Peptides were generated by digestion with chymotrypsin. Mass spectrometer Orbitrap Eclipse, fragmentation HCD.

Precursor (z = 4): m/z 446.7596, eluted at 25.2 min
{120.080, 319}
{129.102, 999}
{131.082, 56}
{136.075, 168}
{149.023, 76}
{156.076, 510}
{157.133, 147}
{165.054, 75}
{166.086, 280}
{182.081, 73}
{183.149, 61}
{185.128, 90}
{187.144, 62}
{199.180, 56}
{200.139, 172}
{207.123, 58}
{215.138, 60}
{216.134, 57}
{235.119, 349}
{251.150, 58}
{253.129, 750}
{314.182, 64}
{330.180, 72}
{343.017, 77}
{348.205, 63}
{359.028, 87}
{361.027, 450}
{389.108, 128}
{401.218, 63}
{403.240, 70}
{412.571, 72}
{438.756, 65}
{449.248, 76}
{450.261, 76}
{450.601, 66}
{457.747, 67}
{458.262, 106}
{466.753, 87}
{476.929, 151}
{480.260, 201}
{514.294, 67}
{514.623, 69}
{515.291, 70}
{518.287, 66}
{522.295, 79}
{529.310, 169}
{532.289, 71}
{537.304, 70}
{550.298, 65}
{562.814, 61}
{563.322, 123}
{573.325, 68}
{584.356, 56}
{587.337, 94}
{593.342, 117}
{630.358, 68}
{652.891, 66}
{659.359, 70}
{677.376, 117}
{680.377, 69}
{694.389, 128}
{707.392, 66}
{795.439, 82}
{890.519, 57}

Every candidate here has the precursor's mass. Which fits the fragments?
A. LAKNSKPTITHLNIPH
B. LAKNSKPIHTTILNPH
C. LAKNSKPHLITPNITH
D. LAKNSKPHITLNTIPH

B, namely LAKNSKPIHTTILNPH. b and y ions that find a matching peak: 7 for A, 10 for B, 5 for C and 7 for D.

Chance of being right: 0.99
What each peak is: y1 156.076, y2 253.129, y4 480.260, y5 593.342, y6 694.389, y7 795.439, y8²⁺ 466.753, b2 185.128, b5 514.294, b12²⁺ 652.891, y2-H2O 235.119, y8-H2O²⁺ 457.747, y10-H2O²⁺ 562.814, b10-NH3²⁺ 537.304, b11-H2O²⁺ 587.337, a2 157.133, int. AKN 314.182, int. KNS 330.180, int. PIH 348.205, int. AKNS 401.218, int. PIHT 449.248, int. PIHTT 550.298